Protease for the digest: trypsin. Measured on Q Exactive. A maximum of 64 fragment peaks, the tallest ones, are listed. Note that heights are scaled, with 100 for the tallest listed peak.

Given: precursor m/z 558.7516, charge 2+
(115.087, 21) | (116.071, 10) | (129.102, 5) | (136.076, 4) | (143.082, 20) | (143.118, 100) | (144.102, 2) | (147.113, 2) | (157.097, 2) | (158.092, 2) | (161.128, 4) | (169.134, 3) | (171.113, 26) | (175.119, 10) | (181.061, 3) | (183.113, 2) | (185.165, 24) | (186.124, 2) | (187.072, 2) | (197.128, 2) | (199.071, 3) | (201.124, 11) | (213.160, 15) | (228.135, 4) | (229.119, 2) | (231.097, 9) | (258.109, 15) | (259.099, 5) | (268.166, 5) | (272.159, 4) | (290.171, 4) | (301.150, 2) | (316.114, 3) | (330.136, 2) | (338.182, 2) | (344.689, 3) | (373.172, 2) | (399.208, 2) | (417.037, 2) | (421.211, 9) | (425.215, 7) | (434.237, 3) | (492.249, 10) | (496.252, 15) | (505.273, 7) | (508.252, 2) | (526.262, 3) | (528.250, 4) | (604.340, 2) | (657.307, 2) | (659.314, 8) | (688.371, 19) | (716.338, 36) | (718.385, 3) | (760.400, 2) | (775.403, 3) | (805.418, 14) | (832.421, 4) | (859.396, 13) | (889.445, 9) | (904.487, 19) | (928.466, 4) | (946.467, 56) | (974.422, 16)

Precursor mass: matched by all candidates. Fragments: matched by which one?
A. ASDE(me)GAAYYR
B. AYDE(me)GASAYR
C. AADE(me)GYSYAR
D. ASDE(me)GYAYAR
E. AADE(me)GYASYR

Answer: E
The matched b and y ions number 2 for A, 3 for B, 8 for C, 1 for D and 10 for E.

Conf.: strong, 90%
Annotation: a2 = 115.087, immonium Y = 136.076, b2 = 143.082, y1-NH3 = 158.092, y1 = 175.119, b3 = 258.109, internal-DE(me)G = 316.114, y2 = 338.182, y3 = 425.215, y4 = 496.252, y5 = 659.314, y6 = 716.338, y7 = 859.396, y8 = 974.422